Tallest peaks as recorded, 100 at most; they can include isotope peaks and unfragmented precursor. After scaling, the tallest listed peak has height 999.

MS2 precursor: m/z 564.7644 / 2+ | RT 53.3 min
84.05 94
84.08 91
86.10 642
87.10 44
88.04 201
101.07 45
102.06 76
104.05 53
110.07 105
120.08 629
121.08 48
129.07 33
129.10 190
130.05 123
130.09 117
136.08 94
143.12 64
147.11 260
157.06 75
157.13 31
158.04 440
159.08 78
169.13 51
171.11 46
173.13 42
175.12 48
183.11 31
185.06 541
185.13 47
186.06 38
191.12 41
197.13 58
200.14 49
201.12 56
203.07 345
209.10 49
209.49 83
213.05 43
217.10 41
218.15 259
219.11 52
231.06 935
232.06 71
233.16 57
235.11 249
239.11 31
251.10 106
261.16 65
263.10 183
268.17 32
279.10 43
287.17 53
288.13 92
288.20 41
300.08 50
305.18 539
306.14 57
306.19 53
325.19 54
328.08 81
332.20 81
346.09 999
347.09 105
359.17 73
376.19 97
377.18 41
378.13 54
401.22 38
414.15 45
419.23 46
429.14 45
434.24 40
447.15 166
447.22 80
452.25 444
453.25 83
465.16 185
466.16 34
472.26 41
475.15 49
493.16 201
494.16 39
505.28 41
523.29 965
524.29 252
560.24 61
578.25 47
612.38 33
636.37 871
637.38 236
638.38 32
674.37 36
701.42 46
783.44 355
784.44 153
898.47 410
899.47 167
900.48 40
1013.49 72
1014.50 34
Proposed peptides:
#1 N(deam)DDFLAFSAK (0.99)
Theoretical neutral mass: 1127.5135 Da; Intensity explained: 79%; Cleavages seen: 9 of 9; Source protein: Elongation factor Ts (tsf, Q0KA17); Location: 86-95; Measured neutral mass: 1127.514 Da; Residues whose order the peaks leave open: none
Peak identities: b3 at 346.09 | y5 at 523.29 | b2 at 231.06 | y6 at 636.37 | immonium L/I at 86.10 | immonium F at 120.08 | y3 at 305.18 | y4 at 452.25 | y8 at 898.47 | y7 at 783.44 | a2 at 203.07 | y1 at 147.11 | y2 at 218.15 | y5 13C at 524.29 | int. FS at 235.11 | y6 13C at 637.38 | b4 at 493.16 | a1 at 88.04 | y1-H2O at 129.10 | a4 at 465.16 | int. DF at 263.10 | y8 13C at 899.47 | y7 13C at 784.44 | y1-NH3 at 130.09 | b3 13C at 347.09 | int. DFL at 376.19 | int. AFS-H2O at 288.13 | immonium K-NH3 at 84.08 | y4 13C at 453.25 | int. FLA at 332.20 | b3-H2O at 328.08 | int. DFLA at 447.22 | int. SA at 159.08 | y9 at 1013.49 | b2 13C at 232.06 | int. FL at 261.16 | int. FL-CO at 233.16 | int. AFS at 306.14 | y2-NH3 at 201.12 | int. DDF at 378.13 | y3-H2O at 287.17 | y3 13C at 306.19 | int. AF at 219.11 | y2-H2O at 200.14 | b4-H2O at 475.15 | immonium F 13C at 121.08 | int. LA at 185.13 | int. LAFS at 419.23 | immonium L/I 13C at 87.10 | b2-H2O at 213.05 | int. AF-CO at 191.12 | y5-H2O at 505.28 | int. AFSA at 377.18 | int. FS-H2O at 217.10 | y4-H2O at 434.24 | y8 13C2 at 900.48 | b4 13C at 494.16 | a4 13C at 466.16 | y9 13C at 1014.50 | y6 13C2 at 638.38 | int. LA-CO at 157.13

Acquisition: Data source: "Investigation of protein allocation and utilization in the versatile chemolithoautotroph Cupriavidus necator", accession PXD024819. Sample species: Cupriavidus necator H16. Sample conditions: strain: H16 (DSM 428); genome: GCA_000009285.2; material: whole cells; setting: chemostat steady state; medium: minimal medium, ammonium limitation (fructose carbon source); dilution rate: 0.20 per hour. The digestion used trypsin. The fragmentation method was HCD, and the measurements were made on Q Exactive HF.